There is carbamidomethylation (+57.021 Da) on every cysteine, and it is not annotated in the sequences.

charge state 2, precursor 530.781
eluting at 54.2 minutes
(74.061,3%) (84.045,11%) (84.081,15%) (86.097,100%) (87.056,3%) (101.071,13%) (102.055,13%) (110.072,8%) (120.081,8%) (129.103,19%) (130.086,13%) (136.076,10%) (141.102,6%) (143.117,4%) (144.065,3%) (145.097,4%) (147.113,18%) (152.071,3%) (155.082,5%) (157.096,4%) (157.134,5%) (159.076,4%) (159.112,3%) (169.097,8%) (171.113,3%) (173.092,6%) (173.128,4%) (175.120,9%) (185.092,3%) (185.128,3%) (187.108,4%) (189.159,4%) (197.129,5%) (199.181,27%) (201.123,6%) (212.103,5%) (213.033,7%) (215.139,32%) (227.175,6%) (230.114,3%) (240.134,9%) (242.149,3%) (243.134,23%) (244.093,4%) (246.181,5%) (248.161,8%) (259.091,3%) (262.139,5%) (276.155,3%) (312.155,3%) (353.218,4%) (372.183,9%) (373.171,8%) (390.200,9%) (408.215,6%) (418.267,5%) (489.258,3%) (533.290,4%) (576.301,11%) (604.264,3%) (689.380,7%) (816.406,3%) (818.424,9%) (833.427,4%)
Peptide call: LEELSVQDK (99%)
Mods: none
Molecular formula: C45H77N11O18
Theoretical neutral mass: 1059.5448 Da
Bonds covered: 7 of 8
Source protein: CSD domain-containing protein (cey-2, P91306)
Location: 20-28
Residues whose order the peaks leave open: L1-E2
Matched peaks: 84.045: imm. E-18; 84.081: imm. K-17; 86.097: imm. L/I; 101.071: imm. Q; 102.055: imm. E; 129.103: y1-18; 130.086: y1-17; 147.113: y1; 159.112: int. SV-28; 169.097: int. SV-18; 173.128: int. LS-28; 187.108: int. SV; 201.123: int. LS; 215.139: a2; 243.134: b2; 244.093: int. QD; 259.091: int. EE; 262.139: y2; 372.183: b3; 373.171: y3-17; 390.200: y3; 489.258: y4; 576.301: y5; 689.380: y6; 818.424: y7

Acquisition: The study covers Caenorhabditis elegans and Homo sapiens. The proteins had been digested by trypsin. MS2 spectra: HCD, acquired on Q Exactive HF.